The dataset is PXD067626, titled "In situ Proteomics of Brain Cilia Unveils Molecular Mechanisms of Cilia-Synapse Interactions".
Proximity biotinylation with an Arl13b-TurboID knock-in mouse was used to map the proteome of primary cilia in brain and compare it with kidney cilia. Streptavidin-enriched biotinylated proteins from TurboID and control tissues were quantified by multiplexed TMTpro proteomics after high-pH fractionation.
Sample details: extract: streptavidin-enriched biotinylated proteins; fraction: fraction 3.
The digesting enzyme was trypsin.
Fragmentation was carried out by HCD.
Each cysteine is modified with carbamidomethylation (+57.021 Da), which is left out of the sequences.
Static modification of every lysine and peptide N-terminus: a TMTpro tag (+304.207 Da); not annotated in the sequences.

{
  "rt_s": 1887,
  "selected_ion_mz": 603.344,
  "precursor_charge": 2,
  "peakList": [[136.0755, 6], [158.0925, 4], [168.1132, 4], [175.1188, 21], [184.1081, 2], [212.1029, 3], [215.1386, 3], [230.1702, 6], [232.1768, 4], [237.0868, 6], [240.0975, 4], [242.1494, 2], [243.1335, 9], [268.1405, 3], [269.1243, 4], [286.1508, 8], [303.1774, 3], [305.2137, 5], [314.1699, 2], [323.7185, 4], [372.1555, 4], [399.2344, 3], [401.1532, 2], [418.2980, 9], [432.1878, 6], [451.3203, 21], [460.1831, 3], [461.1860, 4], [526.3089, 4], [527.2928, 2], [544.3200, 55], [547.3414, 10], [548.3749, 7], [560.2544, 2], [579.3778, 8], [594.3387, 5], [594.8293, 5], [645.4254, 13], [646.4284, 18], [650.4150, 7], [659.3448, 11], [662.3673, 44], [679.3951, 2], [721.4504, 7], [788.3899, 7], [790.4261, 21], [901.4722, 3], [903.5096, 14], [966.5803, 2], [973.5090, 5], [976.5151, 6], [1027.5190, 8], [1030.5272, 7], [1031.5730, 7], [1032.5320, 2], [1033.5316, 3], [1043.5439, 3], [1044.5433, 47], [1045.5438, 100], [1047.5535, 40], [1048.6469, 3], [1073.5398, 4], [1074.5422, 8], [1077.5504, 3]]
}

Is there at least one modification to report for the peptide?
No reportable modification.

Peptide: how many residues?
7 amino acid residues.

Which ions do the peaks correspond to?
175.1188 → y1 +R
303.1774 → y2 +Q
544.3200 → y4 +QL
659.3448 → y5 +D
788.3899 → y6 +E
418.2980 → b1 +L
547.3414 → b2 +E
662.3673 → b3 +D
790.4261 → b4 +Q
903.5096 → b5 +L
1031.5730 → b6 +Q
158.0925 → y1-NH3
286.1508 → y2-NH3
399.2344 → y3-NH3
526.3089 → y4-H2O
527.2928 → y4-NH3
594.3387 → precursor-H2O²⁺
594.8293 → precursor-NH3²⁺
305.2137 → tag ion

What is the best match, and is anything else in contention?
LEDQLQR [99%]

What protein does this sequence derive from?
Motile sperm domain-containing protein 2 (Mospd2, Q9CWP6), residues 484 to 490.

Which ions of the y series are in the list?
y1, y2, y4, y5 and y6.